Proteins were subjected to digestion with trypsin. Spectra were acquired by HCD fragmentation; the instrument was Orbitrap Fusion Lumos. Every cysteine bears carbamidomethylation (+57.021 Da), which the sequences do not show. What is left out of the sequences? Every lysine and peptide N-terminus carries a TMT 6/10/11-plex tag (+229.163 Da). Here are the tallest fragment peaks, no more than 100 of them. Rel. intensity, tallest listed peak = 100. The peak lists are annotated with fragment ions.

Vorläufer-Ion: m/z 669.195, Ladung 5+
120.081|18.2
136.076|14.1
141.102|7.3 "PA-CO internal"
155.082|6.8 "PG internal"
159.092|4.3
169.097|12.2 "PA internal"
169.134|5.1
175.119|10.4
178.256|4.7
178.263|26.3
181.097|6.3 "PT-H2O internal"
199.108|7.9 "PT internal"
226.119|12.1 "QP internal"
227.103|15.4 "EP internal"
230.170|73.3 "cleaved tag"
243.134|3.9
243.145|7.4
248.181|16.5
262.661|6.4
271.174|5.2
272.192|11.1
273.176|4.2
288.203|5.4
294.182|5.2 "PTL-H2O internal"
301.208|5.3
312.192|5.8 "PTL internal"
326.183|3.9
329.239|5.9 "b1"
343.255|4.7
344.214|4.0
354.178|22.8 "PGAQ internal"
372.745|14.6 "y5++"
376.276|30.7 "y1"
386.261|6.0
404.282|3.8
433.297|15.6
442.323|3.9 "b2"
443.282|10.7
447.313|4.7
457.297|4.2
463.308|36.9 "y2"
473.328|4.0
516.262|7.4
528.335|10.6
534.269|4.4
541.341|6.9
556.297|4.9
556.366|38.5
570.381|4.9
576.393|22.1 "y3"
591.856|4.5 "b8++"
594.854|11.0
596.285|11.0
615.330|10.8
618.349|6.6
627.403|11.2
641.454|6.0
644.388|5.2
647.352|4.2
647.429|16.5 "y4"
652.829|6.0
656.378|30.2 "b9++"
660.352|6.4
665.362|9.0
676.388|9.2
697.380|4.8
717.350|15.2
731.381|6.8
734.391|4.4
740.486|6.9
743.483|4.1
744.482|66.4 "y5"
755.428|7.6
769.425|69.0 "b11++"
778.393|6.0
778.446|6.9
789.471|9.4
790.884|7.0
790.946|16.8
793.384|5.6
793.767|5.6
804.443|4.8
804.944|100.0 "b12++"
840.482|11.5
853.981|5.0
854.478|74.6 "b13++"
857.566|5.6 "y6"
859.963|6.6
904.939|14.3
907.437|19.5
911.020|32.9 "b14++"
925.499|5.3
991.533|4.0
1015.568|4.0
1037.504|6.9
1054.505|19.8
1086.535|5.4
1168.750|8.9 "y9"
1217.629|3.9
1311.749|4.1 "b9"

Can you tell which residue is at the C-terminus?
K, lysine.

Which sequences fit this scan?
VLVQVREEEPEAVLPGAQPTLIPAISK
Confidence: confident, 98%
Next best: nothing close

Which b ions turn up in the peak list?
b1, b2, b8, b9, b11, b12, b13 and b14.

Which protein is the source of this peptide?
Fatty acid synthase (Fasn, G3GXD7), residues 1844 to 1870; the same sequence is also encoded elsewhere (other genes: 1).

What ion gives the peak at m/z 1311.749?
m/z 1311.749 is b9: the first 9 residues (VLVQVREEE), charge 1+.